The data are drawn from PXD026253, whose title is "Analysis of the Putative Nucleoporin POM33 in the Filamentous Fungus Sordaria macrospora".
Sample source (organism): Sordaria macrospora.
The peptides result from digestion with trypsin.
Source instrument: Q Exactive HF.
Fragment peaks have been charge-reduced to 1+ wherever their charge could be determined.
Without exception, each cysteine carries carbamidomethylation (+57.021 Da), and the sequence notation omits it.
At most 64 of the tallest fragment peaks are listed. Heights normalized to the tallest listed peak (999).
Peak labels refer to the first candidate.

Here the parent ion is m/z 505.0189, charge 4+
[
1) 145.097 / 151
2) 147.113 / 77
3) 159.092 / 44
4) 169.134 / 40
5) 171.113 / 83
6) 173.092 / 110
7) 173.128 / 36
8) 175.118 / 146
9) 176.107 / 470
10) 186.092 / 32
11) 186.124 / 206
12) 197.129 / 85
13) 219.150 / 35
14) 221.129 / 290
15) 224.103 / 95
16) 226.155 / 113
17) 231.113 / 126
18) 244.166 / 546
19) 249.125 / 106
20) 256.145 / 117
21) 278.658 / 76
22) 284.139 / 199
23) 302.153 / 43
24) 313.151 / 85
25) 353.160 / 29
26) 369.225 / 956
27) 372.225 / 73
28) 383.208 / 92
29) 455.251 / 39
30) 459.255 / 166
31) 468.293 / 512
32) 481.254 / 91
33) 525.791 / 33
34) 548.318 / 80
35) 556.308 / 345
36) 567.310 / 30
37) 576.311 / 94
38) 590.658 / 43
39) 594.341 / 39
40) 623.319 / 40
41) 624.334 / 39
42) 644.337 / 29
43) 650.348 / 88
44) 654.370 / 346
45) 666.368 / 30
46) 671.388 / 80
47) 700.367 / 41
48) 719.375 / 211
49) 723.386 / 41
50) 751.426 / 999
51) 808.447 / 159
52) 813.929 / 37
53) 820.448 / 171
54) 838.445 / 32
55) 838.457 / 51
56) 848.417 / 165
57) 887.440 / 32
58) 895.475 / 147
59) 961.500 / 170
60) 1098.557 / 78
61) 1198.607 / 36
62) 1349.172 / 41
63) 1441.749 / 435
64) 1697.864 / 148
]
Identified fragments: 147.11 is y1, 244.17 is y2, 372.23 is y4, 459.26 is y5, 556.31 is y6, 278.66 is y6++, 719.38 is y7, 848.42 is y8, 961.50 is y9, 481.25 is y9++, 1098.56 is y10, 623.32 is y11++, 1441.75 is y13, 813.93 is y15++, 249.13 is b2, 576.31 is b6, 887.44 is b17++, 226.16 is y2-H2O, 231.11 is b2-H2O, 302.15 is b3-H2O, 221.13 is a2, 548.32 is a6, 313.15 is PSGA internal, 594.34 is PVFHI internal, 723.39 is PVFHIE internal
Suggested sequence: FTAAGKPVFHIEYPSGAPK
How sure: very high
Mods: none
Molecular formula: C96H141N23O25
Intensity explained: 37%
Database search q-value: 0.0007
Order not fixed by the main ion series: F1-T2, G5-K6, P7-V8, G16-A17